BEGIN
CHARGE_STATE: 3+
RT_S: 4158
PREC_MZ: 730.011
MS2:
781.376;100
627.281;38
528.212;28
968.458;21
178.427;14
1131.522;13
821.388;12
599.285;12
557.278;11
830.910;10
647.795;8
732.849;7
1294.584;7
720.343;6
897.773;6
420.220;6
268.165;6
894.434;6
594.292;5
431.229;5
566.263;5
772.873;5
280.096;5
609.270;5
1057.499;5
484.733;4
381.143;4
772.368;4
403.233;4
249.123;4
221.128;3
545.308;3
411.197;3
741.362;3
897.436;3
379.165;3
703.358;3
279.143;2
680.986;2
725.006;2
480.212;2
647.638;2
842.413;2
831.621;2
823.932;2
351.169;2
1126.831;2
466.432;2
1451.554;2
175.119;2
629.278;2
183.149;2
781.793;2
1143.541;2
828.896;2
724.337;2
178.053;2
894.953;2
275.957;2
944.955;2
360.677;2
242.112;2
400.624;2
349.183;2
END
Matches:
#1 FTC[Trioxidation]KVPGLYYFTYHASSR - strong
Modifications: trioxidation on C3; Chemical formula: C101H142N24O29S; Matched intensity: 84%; Protein: Complement C1q subcomponent subunit B (C1QB, P02746); Location: 160-177; Residues the ladder does not order: G7-L8
Annotated peaks: 175.119 is y1+; 221.128 is a2+; 249.123 is b2+; 268.165 is internal PGL; 279.143 is y5++; 280.096 is internal C[Trioxidation]K; 349.183 is y3+; 360.677 is y6++; 379.165 is internal C[Trioxidation]KV; 381.143 is internal TC[Trioxidation]K; 411.197 is y7++; 420.220 is y4+; 431.229 is internal PGLY; 480.212 is internal TC[Trioxidation]KV; 484.733 is y8++; 528.212 is b4+; 557.278 is y5+; 566.263 is y9++; 594.292 is internal PGLYY; 599.285 is a5+; 609.270 is b5-H2O+; 627.281 is b5+; 647.795 is y10++; 680.986 is y17+++; 720.343 is y6+; 724.337 is b6+; 732.849 is y12++; 741.362 is internal PGLYYF; 772.368 is y13-H2O++; 772.873 is y13-H2O++ 13C; 781.376 is y13++; 821.388 is y7+; 830.910 is y14++; 894.434 is b8+; 894.953 is y15++; 968.458 is y8+; 1057.499 is b9+; 1131.522 is y9+; 1294.584 is y10+

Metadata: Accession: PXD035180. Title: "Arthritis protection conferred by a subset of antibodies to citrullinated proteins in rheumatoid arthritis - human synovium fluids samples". In terms of species, the sample is from Homo sapiens. Sample details: material: synovial fluid, immunoprecipitated; clinical group: rheumatoid arthritis. The enzyme used for digestion was trypsin. Acquisition details: instrument Orbitrap Fusion Lumos, fragmentation HCD.